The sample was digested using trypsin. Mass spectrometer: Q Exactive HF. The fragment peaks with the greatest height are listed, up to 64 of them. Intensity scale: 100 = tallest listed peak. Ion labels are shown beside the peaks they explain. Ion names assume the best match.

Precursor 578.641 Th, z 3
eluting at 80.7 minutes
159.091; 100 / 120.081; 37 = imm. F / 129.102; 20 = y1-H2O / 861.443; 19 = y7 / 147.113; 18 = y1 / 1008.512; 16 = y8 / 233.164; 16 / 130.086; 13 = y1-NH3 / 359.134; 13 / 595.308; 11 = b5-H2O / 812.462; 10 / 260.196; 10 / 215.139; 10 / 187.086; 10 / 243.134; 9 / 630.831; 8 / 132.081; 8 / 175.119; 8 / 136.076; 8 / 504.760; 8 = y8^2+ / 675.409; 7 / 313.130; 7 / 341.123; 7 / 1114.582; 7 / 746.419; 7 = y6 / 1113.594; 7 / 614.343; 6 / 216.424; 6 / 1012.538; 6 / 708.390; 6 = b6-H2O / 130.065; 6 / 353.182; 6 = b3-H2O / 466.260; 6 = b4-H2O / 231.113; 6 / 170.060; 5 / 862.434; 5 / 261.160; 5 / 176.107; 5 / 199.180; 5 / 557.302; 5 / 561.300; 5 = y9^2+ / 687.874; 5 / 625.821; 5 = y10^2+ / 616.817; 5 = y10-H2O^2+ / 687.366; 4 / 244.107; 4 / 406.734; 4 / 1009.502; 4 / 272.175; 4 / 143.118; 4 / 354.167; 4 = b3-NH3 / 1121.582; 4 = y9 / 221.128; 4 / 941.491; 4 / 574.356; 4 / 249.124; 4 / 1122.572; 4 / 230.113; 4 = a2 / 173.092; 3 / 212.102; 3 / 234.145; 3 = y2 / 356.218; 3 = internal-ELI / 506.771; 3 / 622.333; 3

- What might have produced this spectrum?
  #1 QELIELFDENRLSK (confidence 99%)

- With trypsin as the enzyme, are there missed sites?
  Uncut after R11; total 1.

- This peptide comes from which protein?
  Glutamate--tRNA ligase (gltX, Q8DVX9), residues 301 to 314.